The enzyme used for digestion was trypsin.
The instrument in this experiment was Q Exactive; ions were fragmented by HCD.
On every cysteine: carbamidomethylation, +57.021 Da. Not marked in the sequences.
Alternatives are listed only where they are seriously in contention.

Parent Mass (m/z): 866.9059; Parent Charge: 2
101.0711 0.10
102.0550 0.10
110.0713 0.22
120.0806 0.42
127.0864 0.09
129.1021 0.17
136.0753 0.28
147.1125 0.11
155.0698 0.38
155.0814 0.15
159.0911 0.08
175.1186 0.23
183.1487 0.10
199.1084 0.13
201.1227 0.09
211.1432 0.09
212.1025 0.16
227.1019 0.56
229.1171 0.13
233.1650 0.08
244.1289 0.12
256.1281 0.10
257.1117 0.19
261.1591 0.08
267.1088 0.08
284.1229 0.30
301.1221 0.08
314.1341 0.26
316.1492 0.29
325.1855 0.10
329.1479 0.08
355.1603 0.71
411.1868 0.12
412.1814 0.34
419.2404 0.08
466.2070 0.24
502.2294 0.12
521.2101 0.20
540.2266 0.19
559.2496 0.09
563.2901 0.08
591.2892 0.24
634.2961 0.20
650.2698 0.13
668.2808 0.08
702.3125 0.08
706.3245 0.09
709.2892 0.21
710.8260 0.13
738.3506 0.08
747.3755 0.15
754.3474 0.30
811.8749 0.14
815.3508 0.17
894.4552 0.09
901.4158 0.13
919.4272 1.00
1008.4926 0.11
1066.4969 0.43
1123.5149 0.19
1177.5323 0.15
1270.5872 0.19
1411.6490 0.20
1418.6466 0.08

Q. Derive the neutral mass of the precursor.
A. 1731.797 Da, obtained as 2 × (m/z − 1.00728).

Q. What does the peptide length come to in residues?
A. The peptide is 14 residues long.

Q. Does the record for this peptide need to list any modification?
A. No, there is none to report.

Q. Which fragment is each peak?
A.
175.1186	y1 +R
521.2101	y4 +CAD
634.2961	y5 +I
747.3755	y6 +I
894.4552	y7 +F
1008.4926	y8 +N
1123.5149	y9 +D
1270.5872	y10 +F
316.1492	b3 +SDI
120.0806	Imm-F

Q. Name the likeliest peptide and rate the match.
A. SDIFFDNFIICADR - 0.98

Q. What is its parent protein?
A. Calnexin (CANX, P27824), residues 431 to 444.

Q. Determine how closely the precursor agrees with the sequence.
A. Error +2.6 ppm vs. calculated m/z 866.9036.

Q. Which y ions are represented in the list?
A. y1, y4, y5, y6, y7, y8, y9 and y10.